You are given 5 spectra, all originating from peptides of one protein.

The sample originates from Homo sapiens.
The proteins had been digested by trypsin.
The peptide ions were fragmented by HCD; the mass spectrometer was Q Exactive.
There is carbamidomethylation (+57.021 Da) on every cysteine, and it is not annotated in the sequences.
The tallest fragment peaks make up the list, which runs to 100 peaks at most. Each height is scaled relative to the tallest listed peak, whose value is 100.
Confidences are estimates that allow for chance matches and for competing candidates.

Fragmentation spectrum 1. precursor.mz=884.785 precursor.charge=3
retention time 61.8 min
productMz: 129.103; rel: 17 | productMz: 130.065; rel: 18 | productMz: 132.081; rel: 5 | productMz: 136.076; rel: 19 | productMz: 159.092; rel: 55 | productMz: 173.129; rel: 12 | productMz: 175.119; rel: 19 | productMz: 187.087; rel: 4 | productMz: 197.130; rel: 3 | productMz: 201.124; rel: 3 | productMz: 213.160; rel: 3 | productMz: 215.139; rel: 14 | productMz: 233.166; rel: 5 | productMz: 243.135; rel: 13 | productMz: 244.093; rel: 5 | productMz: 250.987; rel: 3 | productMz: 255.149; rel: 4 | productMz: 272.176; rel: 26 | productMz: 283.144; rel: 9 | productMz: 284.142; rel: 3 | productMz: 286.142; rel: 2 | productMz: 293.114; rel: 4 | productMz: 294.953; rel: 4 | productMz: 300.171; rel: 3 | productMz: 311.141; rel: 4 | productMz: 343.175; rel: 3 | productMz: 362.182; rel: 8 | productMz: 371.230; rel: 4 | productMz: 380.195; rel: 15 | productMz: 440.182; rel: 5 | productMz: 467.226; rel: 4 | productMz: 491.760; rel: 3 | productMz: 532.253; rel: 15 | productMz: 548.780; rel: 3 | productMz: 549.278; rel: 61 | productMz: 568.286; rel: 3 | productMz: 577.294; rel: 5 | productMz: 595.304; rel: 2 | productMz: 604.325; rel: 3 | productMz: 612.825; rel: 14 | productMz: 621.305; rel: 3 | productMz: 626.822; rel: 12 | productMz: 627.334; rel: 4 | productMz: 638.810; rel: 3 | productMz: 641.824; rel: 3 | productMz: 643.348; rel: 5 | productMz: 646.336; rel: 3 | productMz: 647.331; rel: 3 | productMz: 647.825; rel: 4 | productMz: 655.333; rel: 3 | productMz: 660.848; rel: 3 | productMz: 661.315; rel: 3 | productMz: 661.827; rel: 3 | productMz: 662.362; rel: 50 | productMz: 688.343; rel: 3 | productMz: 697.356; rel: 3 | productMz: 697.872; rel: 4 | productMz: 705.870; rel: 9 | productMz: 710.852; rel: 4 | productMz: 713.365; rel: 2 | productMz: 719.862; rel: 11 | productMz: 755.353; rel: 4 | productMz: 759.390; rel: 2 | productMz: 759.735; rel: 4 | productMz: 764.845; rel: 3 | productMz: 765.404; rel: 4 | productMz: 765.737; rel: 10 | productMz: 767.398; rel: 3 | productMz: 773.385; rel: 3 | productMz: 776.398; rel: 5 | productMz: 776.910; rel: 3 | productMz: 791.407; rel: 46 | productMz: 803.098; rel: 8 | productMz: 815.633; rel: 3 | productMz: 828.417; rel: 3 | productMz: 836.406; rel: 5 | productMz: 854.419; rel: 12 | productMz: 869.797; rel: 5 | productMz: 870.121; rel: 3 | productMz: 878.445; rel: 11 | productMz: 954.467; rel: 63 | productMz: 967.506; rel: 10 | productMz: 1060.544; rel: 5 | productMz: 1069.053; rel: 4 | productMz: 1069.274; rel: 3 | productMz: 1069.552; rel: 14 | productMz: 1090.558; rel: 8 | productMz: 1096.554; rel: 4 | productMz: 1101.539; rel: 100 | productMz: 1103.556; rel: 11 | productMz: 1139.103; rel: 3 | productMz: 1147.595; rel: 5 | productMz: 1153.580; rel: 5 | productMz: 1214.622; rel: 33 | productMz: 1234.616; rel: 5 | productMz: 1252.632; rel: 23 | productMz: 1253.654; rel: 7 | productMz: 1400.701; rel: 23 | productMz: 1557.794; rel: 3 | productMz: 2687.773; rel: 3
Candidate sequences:
  EIHSCKVLEGVWIFYELPNYR: very high, 99%
Peak assignments:
Imm-Y	136.076
Imm-W	159.092
y1	175.119
int. VL	213.160
a2	215.139
b2	243.135
int. WI-CO	272.176
int. FY-CO	283.144
int. EGV	286.142
int. YE	293.114
int. WI	300.171
int. FY	311.141
int. GVW	343.175
b3-H2O	362.182
b3	380.195
int. FYE	440.182
b4	467.226
y4-NH3	532.253
b9^2+	548.780
y4	549.278
b10-H2O^2+	568.286
b10^2+	577.294
b11^2+	626.822
y5	662.362
b12-H2O^2+	710.852
b12^2+	719.862
b6	755.353
b13-H2O^2+	767.398
b13^2+	776.398
y6	791.407
b7-H2O	836.406
b7	854.419
y7	954.467
b8	967.506
b9	1096.554
y8	1101.539
b10	1153.580
y9	1214.622
b11-H2O	1234.616
b11	1252.632
y10	1400.701

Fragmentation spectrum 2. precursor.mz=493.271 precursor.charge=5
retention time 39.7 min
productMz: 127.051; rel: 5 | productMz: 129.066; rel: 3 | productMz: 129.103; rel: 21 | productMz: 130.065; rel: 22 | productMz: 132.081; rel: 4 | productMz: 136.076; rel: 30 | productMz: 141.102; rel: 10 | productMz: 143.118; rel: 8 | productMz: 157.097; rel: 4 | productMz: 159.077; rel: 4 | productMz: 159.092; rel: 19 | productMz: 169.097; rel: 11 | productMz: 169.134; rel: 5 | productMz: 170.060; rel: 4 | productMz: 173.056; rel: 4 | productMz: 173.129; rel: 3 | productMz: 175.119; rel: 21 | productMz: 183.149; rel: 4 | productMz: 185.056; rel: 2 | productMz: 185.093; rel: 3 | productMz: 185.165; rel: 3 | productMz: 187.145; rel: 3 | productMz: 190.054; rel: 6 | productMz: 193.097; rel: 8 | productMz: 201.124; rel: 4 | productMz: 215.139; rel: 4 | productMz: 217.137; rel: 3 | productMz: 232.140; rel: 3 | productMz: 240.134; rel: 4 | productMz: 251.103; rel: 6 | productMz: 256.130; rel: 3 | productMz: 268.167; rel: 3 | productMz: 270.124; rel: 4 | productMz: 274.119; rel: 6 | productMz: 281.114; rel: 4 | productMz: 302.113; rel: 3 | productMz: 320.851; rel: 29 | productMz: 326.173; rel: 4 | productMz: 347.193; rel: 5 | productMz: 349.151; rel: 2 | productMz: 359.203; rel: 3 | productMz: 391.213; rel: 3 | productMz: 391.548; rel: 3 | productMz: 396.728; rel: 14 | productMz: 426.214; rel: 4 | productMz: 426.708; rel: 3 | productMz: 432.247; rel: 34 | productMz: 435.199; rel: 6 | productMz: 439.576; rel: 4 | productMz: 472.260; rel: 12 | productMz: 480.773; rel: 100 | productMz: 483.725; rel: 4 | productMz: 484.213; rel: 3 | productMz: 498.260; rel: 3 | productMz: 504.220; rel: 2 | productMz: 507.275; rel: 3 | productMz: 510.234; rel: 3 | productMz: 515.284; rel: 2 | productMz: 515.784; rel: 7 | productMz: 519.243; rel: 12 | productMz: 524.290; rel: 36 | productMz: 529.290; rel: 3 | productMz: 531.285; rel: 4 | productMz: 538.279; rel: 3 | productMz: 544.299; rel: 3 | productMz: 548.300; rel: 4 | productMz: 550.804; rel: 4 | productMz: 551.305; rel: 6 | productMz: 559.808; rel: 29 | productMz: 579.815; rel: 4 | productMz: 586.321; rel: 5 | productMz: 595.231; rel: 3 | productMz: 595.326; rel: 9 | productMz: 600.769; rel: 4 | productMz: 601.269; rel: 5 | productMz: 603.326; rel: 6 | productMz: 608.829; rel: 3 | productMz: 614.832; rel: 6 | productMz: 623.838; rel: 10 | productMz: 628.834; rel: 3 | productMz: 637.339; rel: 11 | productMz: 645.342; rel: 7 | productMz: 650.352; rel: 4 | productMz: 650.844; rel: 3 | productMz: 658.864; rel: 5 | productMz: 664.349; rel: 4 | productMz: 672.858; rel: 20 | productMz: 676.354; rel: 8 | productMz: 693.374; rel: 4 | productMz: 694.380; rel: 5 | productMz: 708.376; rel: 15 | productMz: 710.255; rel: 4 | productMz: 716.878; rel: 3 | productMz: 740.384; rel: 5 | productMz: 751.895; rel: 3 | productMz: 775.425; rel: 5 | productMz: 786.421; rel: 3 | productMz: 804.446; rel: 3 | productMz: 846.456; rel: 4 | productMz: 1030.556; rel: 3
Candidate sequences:
  KEYRKPIDWGAASPAVQSFRR: very high, 99%
Peak assignments:
int. GA	129.066
Imm-Y	136.076
int. PA-CO	141.102
int. SP-CO	157.097
int. AS	159.077
Imm-W	159.092
int. PA	169.097
y1	175.119
int. SP	185.093
b2-H2O	240.134
int. ASP	256.130
int. PAV	268.167
int. DW-CO	274.119
int. DW	302.113
y8^3+	320.851
int. PID	326.173
y5^2+	347.193
y6^2+	396.728
y7^2+	432.247
y8-NH3^2+	472.260
y8^2+	480.773
b8-NH3^2+	507.275
y9-H2O^2+	515.284
b8^2+	515.784
y9^2+	524.290
y4-NH3	548.300
y10-H2O^2+	550.804
y10^2+	559.808
y11-H2O^2+	586.321
y11^2+	595.326
b9^2+	608.829
y12-H2O^2+	614.832
y12^2+	623.838
b10^2+	637.339
b11-NH3^2+	664.349
b11^2+	672.858
y5-NH3	676.354
y5	693.374
b12^2+	708.376
y13^2+	716.878
b13^2+	751.895
y6-NH3	775.425
y7-NH3	846.456

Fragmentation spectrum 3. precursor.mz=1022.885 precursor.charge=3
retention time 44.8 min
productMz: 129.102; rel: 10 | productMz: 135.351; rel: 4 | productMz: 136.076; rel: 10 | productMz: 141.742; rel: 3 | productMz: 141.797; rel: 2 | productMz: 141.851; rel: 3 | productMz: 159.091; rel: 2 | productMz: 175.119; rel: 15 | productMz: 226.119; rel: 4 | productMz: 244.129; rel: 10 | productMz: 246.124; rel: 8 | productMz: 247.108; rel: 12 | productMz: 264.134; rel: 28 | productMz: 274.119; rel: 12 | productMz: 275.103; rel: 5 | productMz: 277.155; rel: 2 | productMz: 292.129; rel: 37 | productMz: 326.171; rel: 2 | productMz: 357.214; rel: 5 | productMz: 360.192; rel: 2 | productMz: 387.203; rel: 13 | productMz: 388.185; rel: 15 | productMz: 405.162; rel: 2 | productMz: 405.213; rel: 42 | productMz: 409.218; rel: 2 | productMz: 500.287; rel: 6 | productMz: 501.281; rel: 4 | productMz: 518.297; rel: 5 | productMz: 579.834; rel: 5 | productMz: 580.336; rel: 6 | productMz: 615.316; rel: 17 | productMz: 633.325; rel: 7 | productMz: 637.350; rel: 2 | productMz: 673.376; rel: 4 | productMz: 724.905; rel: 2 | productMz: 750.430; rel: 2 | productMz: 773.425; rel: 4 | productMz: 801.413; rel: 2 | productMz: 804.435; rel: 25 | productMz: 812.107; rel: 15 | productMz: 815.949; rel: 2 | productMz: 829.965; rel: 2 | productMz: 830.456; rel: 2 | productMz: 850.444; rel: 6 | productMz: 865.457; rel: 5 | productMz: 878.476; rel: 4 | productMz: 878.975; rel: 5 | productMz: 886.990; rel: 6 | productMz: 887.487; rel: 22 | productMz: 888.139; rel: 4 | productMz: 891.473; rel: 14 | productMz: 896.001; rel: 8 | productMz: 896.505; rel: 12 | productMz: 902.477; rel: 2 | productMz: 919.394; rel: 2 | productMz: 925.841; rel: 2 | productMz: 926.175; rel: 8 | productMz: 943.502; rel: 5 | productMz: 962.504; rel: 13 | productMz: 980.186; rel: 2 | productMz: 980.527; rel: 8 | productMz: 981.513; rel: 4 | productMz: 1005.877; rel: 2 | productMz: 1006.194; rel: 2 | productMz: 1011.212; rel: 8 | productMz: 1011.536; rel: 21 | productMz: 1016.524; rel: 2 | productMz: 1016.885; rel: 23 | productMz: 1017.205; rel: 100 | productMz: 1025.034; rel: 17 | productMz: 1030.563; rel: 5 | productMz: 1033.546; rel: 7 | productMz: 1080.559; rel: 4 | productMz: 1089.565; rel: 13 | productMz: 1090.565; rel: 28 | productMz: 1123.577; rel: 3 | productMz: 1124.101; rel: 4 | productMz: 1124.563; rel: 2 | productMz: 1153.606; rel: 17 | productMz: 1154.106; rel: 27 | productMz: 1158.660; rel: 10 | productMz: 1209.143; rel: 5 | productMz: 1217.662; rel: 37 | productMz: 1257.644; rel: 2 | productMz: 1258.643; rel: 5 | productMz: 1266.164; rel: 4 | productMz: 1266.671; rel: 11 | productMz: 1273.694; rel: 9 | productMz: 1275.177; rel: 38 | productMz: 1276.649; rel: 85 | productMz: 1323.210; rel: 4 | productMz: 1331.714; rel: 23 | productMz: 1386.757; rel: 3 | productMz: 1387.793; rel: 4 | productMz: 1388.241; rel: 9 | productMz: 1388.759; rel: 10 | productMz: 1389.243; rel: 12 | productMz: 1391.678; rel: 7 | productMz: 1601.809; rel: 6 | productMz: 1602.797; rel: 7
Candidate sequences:
  QYLLDKKEYRKPIDWGAASPAVQSFR: very high, 99%
Peak assignments:
Imm-Y	136.076
Imm-W	159.091
y1	175.119
int. DK	244.129
a2	264.134
b2-H2O	274.119
b2-NH3	275.103
int. YL	277.155
b2	292.129
int. PID	326.171
int. LDK	357.214
b3-H2O	387.203
b3-NH3	388.185
b3	405.213
y3	409.218
b4-H2O	500.287
b4	518.297
b5-H2O	615.316
b5	633.325
b11-NH3^2+	724.905
b12-NH3^2+	773.425
y15^2+	801.413
y7	804.435
b13-NH3^2+	829.965
y16^2+	865.457
b14-H2O^2+	886.990
b14-NH3^2+	887.487
y23^3+	888.139
y8	891.473
b14^2+	896.001
b14^2+ isotope	896.505
y24^3+	925.841
y17^2+	943.502
y9	962.504
y25^3+	980.186
b15-NH3^2+	980.527
y10-NH3	1016.524
prec-H2O^3+	1016.885
prec-NH3^3+	1017.205
y18^2+	1025.034
y10	1033.546
y19-H2O^2+	1080.559
y19^2+	1089.565
y11	1090.565
b19-NH3^2+	1123.577
y20^2+	1153.606
y20^2+ isotope	1154.106
y21-NH3^2+	1209.143
y21^2+	1217.662
y12-H2O	1258.643
y22-H2O^2+	1266.164
y22-NH3^2+	1266.671
y22^2+	1275.177
y12	1276.649
y23-NH3^2+	1323.210
y23^2+	1331.714
y24^2+	1388.241
y13	1391.678
y15	1601.809

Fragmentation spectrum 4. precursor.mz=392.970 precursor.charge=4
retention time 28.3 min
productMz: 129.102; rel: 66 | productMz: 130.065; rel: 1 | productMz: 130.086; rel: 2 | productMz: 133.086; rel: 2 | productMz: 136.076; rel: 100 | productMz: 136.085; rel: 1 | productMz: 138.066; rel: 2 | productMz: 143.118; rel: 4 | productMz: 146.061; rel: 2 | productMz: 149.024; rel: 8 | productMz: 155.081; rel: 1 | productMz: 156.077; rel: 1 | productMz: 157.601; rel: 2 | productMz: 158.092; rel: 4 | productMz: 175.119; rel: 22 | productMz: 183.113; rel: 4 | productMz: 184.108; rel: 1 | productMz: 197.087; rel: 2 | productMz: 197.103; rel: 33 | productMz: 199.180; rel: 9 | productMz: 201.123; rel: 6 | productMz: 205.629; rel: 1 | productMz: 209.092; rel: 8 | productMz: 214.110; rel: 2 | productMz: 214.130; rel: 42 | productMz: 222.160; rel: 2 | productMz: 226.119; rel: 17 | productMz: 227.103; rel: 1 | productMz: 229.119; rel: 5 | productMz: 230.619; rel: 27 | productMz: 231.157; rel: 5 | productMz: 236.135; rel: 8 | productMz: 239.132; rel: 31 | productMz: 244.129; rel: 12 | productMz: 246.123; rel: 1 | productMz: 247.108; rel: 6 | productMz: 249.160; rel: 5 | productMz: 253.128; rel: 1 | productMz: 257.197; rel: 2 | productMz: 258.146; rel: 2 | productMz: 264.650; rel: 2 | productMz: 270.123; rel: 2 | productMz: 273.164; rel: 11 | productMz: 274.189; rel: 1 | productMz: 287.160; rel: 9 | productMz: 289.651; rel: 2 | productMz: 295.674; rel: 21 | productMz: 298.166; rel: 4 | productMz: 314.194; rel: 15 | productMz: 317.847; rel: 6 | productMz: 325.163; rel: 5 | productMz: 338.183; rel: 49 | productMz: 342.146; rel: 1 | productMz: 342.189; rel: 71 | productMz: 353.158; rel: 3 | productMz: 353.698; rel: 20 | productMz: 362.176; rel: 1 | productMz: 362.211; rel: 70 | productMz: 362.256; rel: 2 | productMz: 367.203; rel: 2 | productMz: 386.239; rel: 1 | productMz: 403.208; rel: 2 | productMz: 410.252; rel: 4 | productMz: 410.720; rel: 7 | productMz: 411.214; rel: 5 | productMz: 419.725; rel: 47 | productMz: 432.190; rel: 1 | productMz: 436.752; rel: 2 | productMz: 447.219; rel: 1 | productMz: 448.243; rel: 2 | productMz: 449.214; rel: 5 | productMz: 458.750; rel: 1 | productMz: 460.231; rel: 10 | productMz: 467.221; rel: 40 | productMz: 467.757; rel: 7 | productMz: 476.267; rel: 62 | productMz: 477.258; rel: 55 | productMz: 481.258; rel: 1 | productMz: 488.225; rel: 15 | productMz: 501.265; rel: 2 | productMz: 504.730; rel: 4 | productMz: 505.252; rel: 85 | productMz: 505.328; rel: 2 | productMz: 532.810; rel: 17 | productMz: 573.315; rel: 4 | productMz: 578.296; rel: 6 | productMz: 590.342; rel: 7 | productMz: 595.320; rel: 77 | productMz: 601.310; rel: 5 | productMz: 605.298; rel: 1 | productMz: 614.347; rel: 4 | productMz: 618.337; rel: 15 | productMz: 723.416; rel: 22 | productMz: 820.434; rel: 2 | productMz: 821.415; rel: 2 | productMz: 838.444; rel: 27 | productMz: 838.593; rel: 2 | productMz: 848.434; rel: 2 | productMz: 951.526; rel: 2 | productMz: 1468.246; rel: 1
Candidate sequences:
  GRQYLLDKKEYR: very high, 99%
Peak assignments:
Imm-Y	136.076
y1-NH3	158.092
y1	175.119
b2-NH3	197.103
int. LD-CO	201.123
b2	214.130
int. LD	229.119
int. DK	244.129
b4^2+	253.128
int. KK	257.197
int. KE	258.146
y4-NH3^2+	289.651
y4^2+	298.166
a3	314.194
y7^3+	317.847
b3-NH3	325.163
y2	338.183
b3	342.189
y5-NH3^2+	353.698
y5^2+	362.211
int. KKE	386.239
y6-H2O^2+	410.720
y6-NH3^2+	411.214
y6^2+	419.725
y3-H2O	449.214
y3	467.221
y7-NH3^2+	467.757
y7^2+	476.267
a4	477.258
b4-NH3	488.225
int. DKKE	501.265
b4	505.252
y8^2+	532.810
y4-NH3	578.296
a5	590.342
y4	595.320
b5-NH3	601.310
y9^2+	614.347
b5	618.337
y5	723.416
y6-H2O	820.434
y6-NH3	821.415
y6	838.444
y7	951.526

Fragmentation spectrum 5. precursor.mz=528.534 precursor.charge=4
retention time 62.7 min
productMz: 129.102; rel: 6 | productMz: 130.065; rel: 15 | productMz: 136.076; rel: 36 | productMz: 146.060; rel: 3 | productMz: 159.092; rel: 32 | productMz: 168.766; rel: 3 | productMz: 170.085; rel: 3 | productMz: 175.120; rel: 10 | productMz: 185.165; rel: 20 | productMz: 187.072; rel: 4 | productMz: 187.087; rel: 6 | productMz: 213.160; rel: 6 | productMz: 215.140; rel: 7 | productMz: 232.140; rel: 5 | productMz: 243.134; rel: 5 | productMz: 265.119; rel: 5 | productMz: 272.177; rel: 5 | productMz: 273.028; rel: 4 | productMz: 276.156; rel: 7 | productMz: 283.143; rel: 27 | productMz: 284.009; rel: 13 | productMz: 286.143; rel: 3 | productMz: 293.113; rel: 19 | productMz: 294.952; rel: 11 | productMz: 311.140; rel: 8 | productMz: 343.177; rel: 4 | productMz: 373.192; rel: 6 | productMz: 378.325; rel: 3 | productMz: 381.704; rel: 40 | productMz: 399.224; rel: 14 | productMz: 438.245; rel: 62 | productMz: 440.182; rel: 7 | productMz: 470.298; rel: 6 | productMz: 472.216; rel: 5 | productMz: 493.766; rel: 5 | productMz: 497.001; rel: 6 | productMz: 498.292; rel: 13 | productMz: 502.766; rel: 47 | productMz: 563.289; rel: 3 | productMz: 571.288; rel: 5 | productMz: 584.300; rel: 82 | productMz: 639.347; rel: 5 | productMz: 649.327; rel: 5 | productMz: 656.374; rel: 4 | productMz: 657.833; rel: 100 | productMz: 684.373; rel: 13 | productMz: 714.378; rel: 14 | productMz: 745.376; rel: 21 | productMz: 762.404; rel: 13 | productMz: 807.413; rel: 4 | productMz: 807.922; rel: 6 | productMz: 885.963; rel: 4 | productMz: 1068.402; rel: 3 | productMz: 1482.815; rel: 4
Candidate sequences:
  VLEGVWIFYELPNYRGR: very high, 99%
Peak assignments:
Imm-Y	136.076
Imm-W	159.092
y1	175.120
a2	185.165
int. EG	187.072
b2	213.160
int. LE-CO	215.140
y2	232.140
int. LE	243.134
int. YE-CO	265.119
y4^2+	276.156
int. FY-CO	283.143
int. YE	293.113
int. FY	311.140
int. GVW	343.177
y6-NH3^2+	373.192
y6^2+	381.704
b4	399.224
y7^2+	438.245
int. FYE	440.182
a5	470.298
int. EGVW	472.216
y8-H2O^2+	493.766
b5	498.292
y8^2+	502.766
y9^2+	584.300
a6	656.374
y10^2+	657.833
b6	684.373
y11^2+	714.378
y6-NH3	745.376
y6	762.404
y12^2+	807.413

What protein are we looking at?
Gamma-crystallin S (CRYGS, P22914).

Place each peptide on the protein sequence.
EIHSCKVLEGVWIFYELPNYR (126-146), VLEGVWIFYELPNYRGR (132-148), GRQYLLDKKEYR (147-158), QYLLDKKEYRKPIDWGAASPAVQSFR (149-174), KEYRKPIDWGAASPAVQSFRR (155-175).

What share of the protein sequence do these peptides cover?
28%, that is 50 of 178 residues.